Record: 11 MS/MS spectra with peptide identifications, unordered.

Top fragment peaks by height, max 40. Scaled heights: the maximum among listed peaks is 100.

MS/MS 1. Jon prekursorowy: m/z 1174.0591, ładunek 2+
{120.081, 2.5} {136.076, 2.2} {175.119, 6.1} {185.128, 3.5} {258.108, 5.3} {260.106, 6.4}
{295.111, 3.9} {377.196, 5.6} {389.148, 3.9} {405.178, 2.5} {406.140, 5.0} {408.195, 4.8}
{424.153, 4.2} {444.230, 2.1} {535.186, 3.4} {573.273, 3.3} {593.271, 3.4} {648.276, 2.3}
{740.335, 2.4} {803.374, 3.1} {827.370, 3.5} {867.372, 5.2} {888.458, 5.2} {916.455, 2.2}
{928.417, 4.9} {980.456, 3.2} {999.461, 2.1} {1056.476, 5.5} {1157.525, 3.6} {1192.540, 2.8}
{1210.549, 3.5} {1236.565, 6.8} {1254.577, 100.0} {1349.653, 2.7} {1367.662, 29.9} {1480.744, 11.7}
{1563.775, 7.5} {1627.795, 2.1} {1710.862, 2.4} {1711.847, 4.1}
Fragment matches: 175.12 y1 +R, 377.20 y3 +AM, 593.27 y5 +SE, 740.34 y6 +F, 827.37 y7 +S, 928.42 y8 +T, 999.46 y9 +A, 1056.48 y10 +G, 1157.53 y11 +T, 1254.58 y12 +P, 1367.66 y13 +L, 1480.74 y14 +I, 1627.80 y15 +M(ox), 185.13 b2 +LA, 444.23 b4 +MQ, 573.27 b5 +E, 867.37 b7 +FM(ox), 980.46 b8 +I, 1236.57 y12-H2O, 1349.65 y13-H2O, 1563.78 y15-CH4SO, 1710.86 y16-CH4SO, 803.37 b7-CH4SO, 916.46 b8-CH4SO, 258.11 internal QE, 260.11 internal MQ, 295.11 internal FM(ox), 389.15 internal MQE, 405.18 internal QEF, 406.14 internal EFM(ox)-H2O, 408.20 internal FM(ox)I, 424.15 internal EFM(ox), 120.08 Imm-F
Interpretation: LAMQEFM(ox)ILPTGATSFSEAMR
Confidence: 0.99
Cleavages seen: 16 of 20

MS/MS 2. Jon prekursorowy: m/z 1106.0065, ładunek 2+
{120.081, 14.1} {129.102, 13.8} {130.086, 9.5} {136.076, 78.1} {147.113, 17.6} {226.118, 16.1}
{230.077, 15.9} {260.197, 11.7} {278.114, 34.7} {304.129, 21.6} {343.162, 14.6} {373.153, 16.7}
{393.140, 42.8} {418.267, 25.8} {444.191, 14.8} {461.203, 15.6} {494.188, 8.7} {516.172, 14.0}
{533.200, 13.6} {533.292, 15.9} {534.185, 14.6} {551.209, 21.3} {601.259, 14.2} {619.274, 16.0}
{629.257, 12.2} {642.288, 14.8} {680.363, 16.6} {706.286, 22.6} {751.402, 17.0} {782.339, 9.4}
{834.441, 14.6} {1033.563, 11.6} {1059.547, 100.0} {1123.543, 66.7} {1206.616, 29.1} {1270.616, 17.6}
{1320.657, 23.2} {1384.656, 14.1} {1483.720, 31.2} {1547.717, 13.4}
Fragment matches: 147.11 y1 +K, 260.20 y2 +L, 418.27 y4 +SA, 533.29 y5 +D, 680.36 y6 +F, 751.40 y7 +A, 1123.54 y10 +PQM(ox), 1270.62 y11 +F, 1384.66 y12 +N, 1547.72 y13 +Y, 551.21 b5, 129.10 y1-H2O, 130.09 y1-NH3, 834.44 y8-CH4SO, 1059.55 y10-CH4SO, 1206.62 y11-CH4SO, 1320.66 y12-CH4SO, 1483.72 y13-CH4SO, 304.13 b3-H2O, 533.20 b5-H2O, 534.19 b5-NH3, 226.12 internal PQ, 230.08 internal ND, 278.11 internal YN, 343.16 internal NDI, 373.15 internal PQM(ox), 393.14 internal YND, 444.19 internal PQM(ox)A, 494.19 internal TYND, 706.29 internal PQM(ox)AFD, 120.08 Imm-F, 136.08 Imm-Y
Interpretation: GTYNDIYNFPQM(ox)AFDSALK
Confidence: 0.99
Cleavages seen: 11 of 18

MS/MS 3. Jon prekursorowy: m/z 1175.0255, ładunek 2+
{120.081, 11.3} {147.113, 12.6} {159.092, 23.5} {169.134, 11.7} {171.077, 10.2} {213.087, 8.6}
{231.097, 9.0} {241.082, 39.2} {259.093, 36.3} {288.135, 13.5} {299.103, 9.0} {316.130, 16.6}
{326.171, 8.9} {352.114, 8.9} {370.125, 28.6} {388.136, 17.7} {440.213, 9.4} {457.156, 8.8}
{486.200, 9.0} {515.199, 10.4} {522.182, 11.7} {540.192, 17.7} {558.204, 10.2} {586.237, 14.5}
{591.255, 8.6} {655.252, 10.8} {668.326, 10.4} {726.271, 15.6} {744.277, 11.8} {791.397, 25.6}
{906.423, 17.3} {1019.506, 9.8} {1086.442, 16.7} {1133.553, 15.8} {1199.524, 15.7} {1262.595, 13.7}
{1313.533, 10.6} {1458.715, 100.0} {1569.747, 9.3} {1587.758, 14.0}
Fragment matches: 147.11 y1 +K, 791.40 y6, 906.42 y7 +D, 1019.51 y8 +L, 1133.55 y9 +N, 1262.60 y10 +E, 1458.72 y12 +PV, 1587.76 y13 +E, 259.09 b2 +EE, 388.14 b3 +E, 1569.75 y13-H2O, 241.08 b2-H2O, 370.13 b3-H2O, 457.16 b4-H2O, 558.20 b5-H2O, 744.28 b6-H2O, 231.10 a2, 288.14 internal TW, 316.13 internal WE, 326.17 internal EPV, 440.21 internal PVEN, 668.33 internal PVENLD, 159.09 Imm-W
Interpretation: EEESTWEPVENLDC(cam)EELIK
Confidence: 0.99
Cleavages seen: 10 of 18

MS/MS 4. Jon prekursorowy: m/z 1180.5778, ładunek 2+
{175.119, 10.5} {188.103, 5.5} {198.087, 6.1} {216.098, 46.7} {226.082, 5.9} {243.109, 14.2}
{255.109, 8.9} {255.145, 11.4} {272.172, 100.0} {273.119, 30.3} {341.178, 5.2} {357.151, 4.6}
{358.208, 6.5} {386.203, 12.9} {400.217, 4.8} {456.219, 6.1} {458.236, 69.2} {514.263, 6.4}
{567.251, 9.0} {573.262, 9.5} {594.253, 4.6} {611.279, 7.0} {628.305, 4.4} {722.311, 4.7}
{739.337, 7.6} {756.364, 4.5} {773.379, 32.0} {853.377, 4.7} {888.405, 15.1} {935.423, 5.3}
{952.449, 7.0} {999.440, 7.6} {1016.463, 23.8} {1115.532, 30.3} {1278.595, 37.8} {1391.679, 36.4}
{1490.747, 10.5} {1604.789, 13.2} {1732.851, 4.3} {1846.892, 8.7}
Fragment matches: 175.12 y1 +R, 272.17 y2 +P, 458.24 y4 +GE, 573.26 y5 +D, 773.38 y7 +SL, 888.41 y8 +D, 1016.46 y9 +Q, 1115.53 y10 +V, 1278.60 y11 +Y, 1391.68 y12 +L, 1490.75 y13 +V, 1604.79 y14 +N, 1732.85 y15 +Q, 1846.89 y16 +N, 216.10 b2 +NT, 273.12 b3 +G, 386.20 b4 +L, 514.26 b5 +Q, 628.31 b6 +N, 756.36 b7 +Q, 255.15 y2-NH3, 999.44 y9-NH3, 198.09 b2-H2O, 255.11 b3-H2O, 611.28 b6-NH3, 739.34 b7-NH3, 853.38 b8-NH3, 952.45 b9-NH3, 188.10 a2, 358.21 a4, 243.11 internal QN, 357.15 internal NQN, 400.22 internal TGLQ, 456.22 internal NQNV
Interpretation: NTGLQNQNVLYVQDSLDGEPR
Confidence: 0.99
Cleavages seen: 17 of 20

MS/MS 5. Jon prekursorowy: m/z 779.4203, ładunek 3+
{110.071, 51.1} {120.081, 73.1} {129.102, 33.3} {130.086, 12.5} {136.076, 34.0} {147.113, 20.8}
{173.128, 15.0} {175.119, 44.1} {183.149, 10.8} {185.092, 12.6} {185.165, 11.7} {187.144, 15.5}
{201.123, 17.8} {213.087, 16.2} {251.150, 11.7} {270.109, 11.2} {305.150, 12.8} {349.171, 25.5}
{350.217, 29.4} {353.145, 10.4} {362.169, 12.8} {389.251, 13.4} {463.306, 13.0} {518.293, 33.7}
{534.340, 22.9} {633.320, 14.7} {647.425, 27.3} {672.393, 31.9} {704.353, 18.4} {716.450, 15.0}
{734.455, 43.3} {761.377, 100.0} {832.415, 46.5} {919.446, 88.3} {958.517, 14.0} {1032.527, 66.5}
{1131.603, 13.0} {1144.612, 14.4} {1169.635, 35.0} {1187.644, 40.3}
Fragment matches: 175.12 y1 +R, 389.25 y3 +TL, 518.29 y4 +E, 633.32 y5 +D, 704.35 y6 +A, 761.38 y7 +G, 832.42 y8 +A, 919.45 y9 +S, 1032.53 y10 +L, 1131.60 y11 +V, 350.22 b3 +VLH, 463.31 b4 +L, 534.34 b5 +A, 647.43 b6 +L, 734.46 b7 +S, 716.45 b7-H2O, 1187.64 b12-H2O, 185.17 a2, 173.13 internal LS-CO, 185.09 internal SP, 201.12 internal LS, 213.09 internal PD, 251.15 internal LH, 270.11 internal PDG, 110.07 Imm-H
Interpretation: VLHLALSPDGTTVLSAGADETLR
Confidence: 0.99
Cleavages seen: 15 of 22

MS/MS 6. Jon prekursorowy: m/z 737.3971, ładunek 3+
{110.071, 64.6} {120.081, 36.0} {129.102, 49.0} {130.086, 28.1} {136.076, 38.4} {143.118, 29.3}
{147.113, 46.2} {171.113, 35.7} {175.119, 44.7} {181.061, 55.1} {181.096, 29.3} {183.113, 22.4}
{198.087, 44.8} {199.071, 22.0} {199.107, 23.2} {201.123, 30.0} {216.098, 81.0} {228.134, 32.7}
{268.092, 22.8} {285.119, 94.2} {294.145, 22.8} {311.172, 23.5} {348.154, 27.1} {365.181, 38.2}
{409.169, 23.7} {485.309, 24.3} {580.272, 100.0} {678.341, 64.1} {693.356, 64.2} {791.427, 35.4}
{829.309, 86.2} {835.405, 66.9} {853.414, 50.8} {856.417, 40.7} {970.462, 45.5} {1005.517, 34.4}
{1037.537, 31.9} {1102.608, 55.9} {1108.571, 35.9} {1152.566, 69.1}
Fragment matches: 147.11 y1 +K, 678.34 y7, 791.43 y8 +L, 1102.61 y11 +PTL, 853.41 b9, 1037.54 b11 +LA, 1108.57 b12 +A, 129.10 y1-H2O, 130.09 y1-NH3, 835.41 b9-H2O, 110.07 Imm-H
Interpretation: TAHGIQSGTLAAPTLLGSSNVSK
Confidence: 0.90
Cleavages seen: 6 of 22

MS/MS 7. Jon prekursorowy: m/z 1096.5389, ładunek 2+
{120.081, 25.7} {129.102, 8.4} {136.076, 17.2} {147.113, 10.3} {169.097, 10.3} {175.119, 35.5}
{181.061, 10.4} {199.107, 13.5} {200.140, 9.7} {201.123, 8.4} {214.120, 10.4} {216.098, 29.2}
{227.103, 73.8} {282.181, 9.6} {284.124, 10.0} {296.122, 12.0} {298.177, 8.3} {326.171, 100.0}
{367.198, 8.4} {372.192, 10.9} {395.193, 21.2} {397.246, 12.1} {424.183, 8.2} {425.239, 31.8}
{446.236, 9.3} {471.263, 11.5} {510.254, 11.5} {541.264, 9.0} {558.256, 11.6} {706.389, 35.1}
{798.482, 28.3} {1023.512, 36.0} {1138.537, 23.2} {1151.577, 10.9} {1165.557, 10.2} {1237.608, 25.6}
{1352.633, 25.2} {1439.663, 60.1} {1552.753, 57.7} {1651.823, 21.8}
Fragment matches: 175.12 y1 +R, 446.24 y4 +AAE, 706.39 y6 +FL, 1023.51 y9 +TTD, 1138.54 y10 +D, 1237.61 y11 +V, 1352.63 y12 +D, 1439.66 y13 +S, 1552.75 y14 +L, 1651.82 y15 +V, 216.10 b2 +SQ, 541.26 b5 +PEV, 296.12 b3-NH3, 424.18 b4-H2O, 199.11 internal PE-CO, 201.12 internal LS, 227.10 internal PE, 326.17 internal PEV, 425.24 internal PEVV, 120.08 Imm-F
Interpretation: SQPEVVLSDVDTTDFLAAER
Confidence: 0.99
Cleavages seen: 11 of 19

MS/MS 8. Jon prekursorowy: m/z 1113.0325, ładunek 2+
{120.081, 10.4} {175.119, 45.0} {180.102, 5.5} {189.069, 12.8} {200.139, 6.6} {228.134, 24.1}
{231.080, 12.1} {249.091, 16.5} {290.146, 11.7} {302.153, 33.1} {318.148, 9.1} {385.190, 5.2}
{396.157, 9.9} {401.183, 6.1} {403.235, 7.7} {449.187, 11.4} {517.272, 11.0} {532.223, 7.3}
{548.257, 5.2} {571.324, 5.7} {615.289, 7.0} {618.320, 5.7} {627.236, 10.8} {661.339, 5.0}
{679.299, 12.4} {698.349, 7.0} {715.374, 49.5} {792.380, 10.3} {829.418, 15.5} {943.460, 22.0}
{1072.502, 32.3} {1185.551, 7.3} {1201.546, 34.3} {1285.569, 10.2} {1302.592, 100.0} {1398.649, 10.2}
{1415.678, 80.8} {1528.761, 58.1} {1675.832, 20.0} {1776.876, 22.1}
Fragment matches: 175.12 y1 +R, 290.15 y2 +D, 517.27 y4 +NL, 618.32 y5 +T, 715.37 y6 +P, 829.42 y7 +N, 943.46 y8 +N, 1072.50 y9 +E, 1201.55 y10 +E, 1302.59 y11 +T, 1415.68 y12 +L, 1528.76 y13 +L, 1675.83 y14 +F, 1776.88 y15 +T, 189.07 b2 +MG, 302.15 b3 +L, 449.19 b4 +M(ox), 698.35 y6-NH3, 1285.57 y11-NH3, 1398.65 y12-NH3, 385.19 b4-CH4SO, 532.22 b5-H2O, 679.30 b6-H2O, 792.38 b7-H2O, 200.14 internal NL-CO, 228.13 internal NL, 231.08 internal M(ox)T-H2O, 249.09 internal M(ox)T, 318.15 internal GLM(ox), 396.16 internal M(ox)TF, 120.08 Imm-F
Interpretation: MGLM(ox)TFLLTEENNPTNLDR
Confidence: 0.95
Cleavages seen: 16 of 18

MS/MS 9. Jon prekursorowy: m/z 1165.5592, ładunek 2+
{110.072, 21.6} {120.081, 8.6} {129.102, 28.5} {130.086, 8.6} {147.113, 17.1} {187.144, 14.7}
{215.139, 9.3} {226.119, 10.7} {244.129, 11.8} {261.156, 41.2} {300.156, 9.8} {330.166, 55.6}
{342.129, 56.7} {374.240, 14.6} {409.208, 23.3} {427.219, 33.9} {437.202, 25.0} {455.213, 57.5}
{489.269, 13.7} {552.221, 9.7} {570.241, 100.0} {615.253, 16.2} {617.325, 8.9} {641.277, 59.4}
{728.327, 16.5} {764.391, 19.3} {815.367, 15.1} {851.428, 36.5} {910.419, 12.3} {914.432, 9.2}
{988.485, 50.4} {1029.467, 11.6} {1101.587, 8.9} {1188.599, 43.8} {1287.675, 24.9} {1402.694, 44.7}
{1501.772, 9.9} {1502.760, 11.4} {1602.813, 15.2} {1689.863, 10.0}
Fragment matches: 147.11 y1 +K, 261.16 y2 +N, 374.24 y3 +I, 489.27 y4 +D, 617.33 y5 +Q, 764.39 y6 +F, 851.43 y7 +S, 988.49 y8 +H, 1188.60 y10 +SI, 1287.68 y11 +V, 1402.69 y12 +D, 1501.77 y13 +V, 1602.81 y14 +T, 1689.86 y15 +S, 342.13 b3 +(pyro)-QET, 455.21 b4 +L, 570.24 b5 +D, 641.28 b6 +A, 129.10 y1-H2O, 130.09 y1-NH3, 244.13 y2-NH3, 437.20 b4-H2O, 910.42 b9-H2O, 427.22 a4, 187.14 internal TL-CO, 215.14 internal TL, 300.16 internal LDA, 330.17 internal TLD, 110.07 Imm-H, 120.08 Imm-F
Interpretation: (pyro)-QETLDASTVDVSIHSFQDINK
Confidence: 0.99
Cleavages seen: 17 of 20
Source protein: Anillin isoform X1 (LOC118277085, A0A9R0EQY1)

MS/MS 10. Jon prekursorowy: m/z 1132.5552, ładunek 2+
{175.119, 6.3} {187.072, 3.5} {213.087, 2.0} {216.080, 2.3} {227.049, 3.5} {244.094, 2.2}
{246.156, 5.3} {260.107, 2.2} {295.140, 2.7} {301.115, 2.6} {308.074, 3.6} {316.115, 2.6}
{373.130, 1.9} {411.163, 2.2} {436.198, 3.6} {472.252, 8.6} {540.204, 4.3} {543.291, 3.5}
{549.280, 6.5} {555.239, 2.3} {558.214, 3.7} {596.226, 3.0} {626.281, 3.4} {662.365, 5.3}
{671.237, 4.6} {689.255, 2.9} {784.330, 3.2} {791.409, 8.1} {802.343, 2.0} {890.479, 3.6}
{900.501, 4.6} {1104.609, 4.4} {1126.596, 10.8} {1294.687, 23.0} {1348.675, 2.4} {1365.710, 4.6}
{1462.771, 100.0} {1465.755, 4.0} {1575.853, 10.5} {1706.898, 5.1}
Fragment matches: 175.12 y1 +R, 246.16 y2 +A, 472.25 y4 +PE, 543.29 y5 +A, 900.50 y8 +IML, 1126.60 y10 +PE, 1294.69 y12 +PA, 1365.71 y13 +A, 1462.77 y14 +P, 1575.85 y15 +L, 1706.90 y16 +M, 301.12 b4, 558.21 b7 +EGA, 689.26 b8 +M, 802.34 b9 +L, 1348.68 y13-NH3, 540.20 b7-H2O, 671.24 b8-H2O, 784.33 b9-H2O, 187.07 internal GE, 244.09 internal GGE, 260.11 internal GAM, 316.12 internal GEE
Interpretation: GGGEEGAMLPAPAPEIMLAPEAR
Confidence: 0.99
Cleavages seen: 12 of 22

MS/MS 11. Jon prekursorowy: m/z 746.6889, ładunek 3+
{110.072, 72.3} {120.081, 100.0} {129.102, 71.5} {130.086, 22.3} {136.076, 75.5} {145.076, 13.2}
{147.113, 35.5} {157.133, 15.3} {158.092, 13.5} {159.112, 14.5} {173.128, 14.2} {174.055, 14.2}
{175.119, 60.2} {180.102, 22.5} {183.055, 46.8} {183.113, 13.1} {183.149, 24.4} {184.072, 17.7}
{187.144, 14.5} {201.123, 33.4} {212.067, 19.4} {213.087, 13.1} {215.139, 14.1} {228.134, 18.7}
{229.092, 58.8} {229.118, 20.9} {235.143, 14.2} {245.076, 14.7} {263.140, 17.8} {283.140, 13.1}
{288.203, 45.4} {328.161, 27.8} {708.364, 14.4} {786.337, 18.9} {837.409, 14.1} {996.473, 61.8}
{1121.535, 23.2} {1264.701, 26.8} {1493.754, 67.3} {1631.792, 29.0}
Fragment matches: 147.11 y1 +K, 786.34 y7, 996.47 y9 +PL, 229.09 b2 +NN, 328.16 b3 +V, 129.10 y1-H2O, 130.09 y1-NH3, 212.07 b2-NH3, 110.07 Imm-H
Interpretation: NNVLDESLDLEPLNGEDSHK
Confidence: 0.90
Cleavages seen: 5 of 19

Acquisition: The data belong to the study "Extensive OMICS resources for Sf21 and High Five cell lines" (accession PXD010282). Organisms in this study: Spodoptera frugiperda and Trichoplusia ni. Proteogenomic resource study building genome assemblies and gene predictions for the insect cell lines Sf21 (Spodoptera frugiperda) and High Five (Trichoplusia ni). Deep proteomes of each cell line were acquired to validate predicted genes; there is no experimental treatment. Digested with trypsin. Peaks come from MaxQuant's processed lists, in which most multiply charged fragments are given as 1+.